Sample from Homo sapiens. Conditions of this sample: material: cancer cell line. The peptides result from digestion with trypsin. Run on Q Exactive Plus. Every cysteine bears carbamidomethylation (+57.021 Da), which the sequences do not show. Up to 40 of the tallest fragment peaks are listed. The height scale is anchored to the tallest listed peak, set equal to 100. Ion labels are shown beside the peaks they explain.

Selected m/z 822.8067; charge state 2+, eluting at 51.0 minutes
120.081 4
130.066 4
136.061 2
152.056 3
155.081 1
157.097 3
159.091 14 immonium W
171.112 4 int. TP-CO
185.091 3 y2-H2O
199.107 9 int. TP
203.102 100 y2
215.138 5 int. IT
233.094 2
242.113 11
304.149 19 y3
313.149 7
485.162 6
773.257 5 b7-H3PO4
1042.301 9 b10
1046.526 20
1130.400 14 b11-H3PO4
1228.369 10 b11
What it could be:
1. KDDS[Phospho]DDDGGGWITPS (confidence 0.90)
PTMs: phosphorylation on S4
Theoretical neutral mass: 1643.5988 Da
Matched intensity: 75%
Cleavages seen: 4 of 14
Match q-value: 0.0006
Protein match: RNA-binding protein NOB1 (NOB1, Q9ULX3)
Taxon: Homo sapiens
Residues the ladder does not order: K1-G10, P14-S15